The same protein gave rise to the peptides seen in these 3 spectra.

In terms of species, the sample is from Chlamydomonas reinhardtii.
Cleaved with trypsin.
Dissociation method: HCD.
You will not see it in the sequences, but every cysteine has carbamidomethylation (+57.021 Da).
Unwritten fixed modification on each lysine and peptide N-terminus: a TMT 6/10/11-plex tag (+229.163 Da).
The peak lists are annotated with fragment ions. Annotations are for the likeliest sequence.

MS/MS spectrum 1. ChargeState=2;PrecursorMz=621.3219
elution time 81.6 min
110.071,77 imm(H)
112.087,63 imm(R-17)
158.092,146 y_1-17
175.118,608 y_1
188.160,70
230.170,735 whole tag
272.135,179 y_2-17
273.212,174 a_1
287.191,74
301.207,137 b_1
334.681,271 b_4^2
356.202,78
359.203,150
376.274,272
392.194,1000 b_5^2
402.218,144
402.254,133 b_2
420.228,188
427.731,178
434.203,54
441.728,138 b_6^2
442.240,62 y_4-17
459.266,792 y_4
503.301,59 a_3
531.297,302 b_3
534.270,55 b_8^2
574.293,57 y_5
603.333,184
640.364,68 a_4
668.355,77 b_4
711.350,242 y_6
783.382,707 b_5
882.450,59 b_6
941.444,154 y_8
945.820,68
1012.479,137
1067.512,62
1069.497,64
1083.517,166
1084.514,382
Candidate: ATEHDVANR (confidence 0.90)

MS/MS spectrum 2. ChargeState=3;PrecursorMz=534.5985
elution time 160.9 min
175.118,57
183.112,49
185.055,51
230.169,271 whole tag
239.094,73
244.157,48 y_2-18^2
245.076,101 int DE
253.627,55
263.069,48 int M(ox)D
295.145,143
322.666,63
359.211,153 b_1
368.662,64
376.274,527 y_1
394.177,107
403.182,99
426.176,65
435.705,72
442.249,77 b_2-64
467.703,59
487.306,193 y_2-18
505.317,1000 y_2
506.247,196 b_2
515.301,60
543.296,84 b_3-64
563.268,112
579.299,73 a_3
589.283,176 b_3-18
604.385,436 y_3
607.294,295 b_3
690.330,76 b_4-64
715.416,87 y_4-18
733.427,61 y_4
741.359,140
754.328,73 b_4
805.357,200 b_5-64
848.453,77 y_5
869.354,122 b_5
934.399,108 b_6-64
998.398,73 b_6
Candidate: EM(ox)TM(ox)DEVEK (confidence 0.99)

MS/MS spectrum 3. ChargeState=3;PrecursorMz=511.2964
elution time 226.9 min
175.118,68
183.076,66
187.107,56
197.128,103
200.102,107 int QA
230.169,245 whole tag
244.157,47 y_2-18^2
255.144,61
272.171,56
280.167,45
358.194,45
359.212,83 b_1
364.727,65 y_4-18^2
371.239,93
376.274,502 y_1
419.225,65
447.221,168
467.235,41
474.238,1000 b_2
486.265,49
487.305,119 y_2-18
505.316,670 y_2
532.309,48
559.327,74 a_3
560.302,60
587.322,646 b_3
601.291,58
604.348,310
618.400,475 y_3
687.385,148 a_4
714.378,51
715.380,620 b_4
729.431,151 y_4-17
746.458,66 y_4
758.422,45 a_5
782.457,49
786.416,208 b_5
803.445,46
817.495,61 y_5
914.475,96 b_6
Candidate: EDLQAQLEK (confidence 0.99)
Looks chimeric with: GCLQEIDDVPR (3+), giving y_1 = 175.12, y_2 = 272.17, y_3 = 371.24, b_2 = 447.22, y_4 = 486.27, b_3 = 560.30, y_5 = 601.29, y_6 = 714.38

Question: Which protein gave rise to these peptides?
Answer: Tektin (CHLREDRAFT_24358, A8J8F6).

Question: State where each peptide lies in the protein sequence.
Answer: EMTMDEVEK (146-154), ATEHDVANR (274-282), EDLQAQLEK (299-307).

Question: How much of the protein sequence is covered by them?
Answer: 6% of the protein: 27 of 482 residues.